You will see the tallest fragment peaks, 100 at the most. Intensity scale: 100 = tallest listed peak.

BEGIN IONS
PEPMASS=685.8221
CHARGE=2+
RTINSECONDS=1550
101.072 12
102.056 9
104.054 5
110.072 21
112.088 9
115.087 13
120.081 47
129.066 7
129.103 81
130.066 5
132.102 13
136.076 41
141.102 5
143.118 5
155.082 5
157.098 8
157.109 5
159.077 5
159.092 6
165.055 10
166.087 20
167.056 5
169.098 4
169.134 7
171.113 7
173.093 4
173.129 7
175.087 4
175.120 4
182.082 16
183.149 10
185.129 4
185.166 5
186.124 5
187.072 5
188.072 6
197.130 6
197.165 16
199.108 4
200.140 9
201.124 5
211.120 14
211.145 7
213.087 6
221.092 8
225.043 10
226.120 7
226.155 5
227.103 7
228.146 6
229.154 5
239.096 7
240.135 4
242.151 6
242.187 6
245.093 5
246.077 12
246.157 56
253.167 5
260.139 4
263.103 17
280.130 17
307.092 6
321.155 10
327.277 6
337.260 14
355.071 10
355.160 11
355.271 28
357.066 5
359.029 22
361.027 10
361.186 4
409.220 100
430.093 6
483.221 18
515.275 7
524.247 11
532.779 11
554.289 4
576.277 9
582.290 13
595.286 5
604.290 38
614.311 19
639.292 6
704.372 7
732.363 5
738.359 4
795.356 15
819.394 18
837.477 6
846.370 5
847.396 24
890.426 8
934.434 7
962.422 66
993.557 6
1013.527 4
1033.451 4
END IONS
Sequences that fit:
* (fo)-DYLRGVDDARY - 0.65
Fragment annotation:
| m/z | ion |
|---|---|
| 409.220 | y3 |
| 962.422 | b8 |
| 136.076 | imm. Y |
| 847.396 | b7 |
| 614.311 | y10²⁺ |
| 182.082 | y1 |
| 795.356 | y7 |
| 524.247 | y4 |
| 532.779 | y9²⁺ |
| 321.155 | y2-NH3 |
| 576.277 | b4 |
| 112.088 | imm. R-NH3 |
| 704.372 | a6 |
| 934.434 | y8-NH3 |
| 307.092 | b2 |
| 732.363 | b6 |
| 595.286 | b10²⁺ |
| 1033.451 | b9 |

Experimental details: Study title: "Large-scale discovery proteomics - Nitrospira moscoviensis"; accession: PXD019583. The sample under study is from Nitrospira moscoviensis. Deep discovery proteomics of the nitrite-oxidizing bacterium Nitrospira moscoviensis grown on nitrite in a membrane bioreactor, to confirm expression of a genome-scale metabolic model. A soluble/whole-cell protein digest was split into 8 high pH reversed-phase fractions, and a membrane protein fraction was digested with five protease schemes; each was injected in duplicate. Digested with chymotrypsin. Note that the instrument was Q Exactive.